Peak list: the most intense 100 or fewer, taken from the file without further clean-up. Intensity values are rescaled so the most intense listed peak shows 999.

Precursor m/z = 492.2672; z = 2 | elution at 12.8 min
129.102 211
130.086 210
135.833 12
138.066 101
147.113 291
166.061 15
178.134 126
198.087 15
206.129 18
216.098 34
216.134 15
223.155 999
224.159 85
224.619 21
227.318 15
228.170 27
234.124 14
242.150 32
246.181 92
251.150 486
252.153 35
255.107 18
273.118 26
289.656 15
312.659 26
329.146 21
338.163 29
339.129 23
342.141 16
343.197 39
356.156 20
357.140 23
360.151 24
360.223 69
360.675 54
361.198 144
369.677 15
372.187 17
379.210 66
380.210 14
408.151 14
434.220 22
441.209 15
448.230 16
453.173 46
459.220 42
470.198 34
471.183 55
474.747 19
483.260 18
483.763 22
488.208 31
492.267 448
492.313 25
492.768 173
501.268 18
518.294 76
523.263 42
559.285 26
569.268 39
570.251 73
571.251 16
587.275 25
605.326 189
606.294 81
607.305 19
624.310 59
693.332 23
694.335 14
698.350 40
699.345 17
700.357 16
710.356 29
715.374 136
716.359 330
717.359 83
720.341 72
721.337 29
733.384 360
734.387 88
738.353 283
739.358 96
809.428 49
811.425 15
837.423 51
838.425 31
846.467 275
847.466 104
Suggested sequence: HIQSGTNVK
Estimated confidence: 99%
Chemical formula: C41H70N14O14
Error: +0.3 ppm
Intensity explained: 85%
Cleavages seen: 8 of 8
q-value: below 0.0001
Measured neutral mass: 982.520 Da
Order taken from the database: none
Labelled peaks: 223.16 -> a2, 251.15 -> b2, 492.27 -> precursor++, 733.38 -> y7, 716.36 -> y7-NH3, 147.11 -> y1, 738.35 -> b7, 846.47 -> y8, 129.10 -> y1-H2O, 130.09 -> y1-NH3, 605.33 -> y6, 492.77 -> precursor++ 13C, 361.20 -> b3-H2O, 715.37 -> y7-H2O, 847.47 -> y8 13C, 739.36 -> b7 13C, 246.18 -> y2, 734.39 -> y7 13C, 224.16 -> a2 13C, 717.36 -> y7-NH3 13C, 606.29 -> b6-H2O, 518.29 -> y5, 720.34 -> b7-H2O, 360.22 -> y3, 379.21 -> b3, 624.31 -> b6, 360.68 -> b7-H2O++, 837.42 -> b8, 809.43 -> a8, 523.26 -> b5, 343.20 -> y3-NH3, 252.15 -> b2 13C, 216.10 -> internal QS, 242.15 -> internal IQ, 838.43 -> b8 13C, 710.36 -> a7, 228.17 -> y2-H2O, 312.66 -> b6++, 273.12 -> internal QSG, 360.15 -> internal SGTN, 483.76 -> precursor-H2O++ 13C, 224.62 -> b4-H2O++, 501.27 -> y5-NH3, 483.26 -> precursor-H2O++, 255.11 -> internal QSG-H2O, 372.19 -> internal GTNV, 448.23 -> b4-H2O, 198.09 -> internal QS-H2O, 369.68 -> b7++, 380.21 -> b3 13C

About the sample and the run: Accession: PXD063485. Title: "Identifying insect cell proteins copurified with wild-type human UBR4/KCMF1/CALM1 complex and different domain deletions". Species sampled: Trichoplusia ni. The peptides come from proteins digested with trypsin. Note that the data were acquired on Orbitrap Exploris 480 with HCD fragmentation.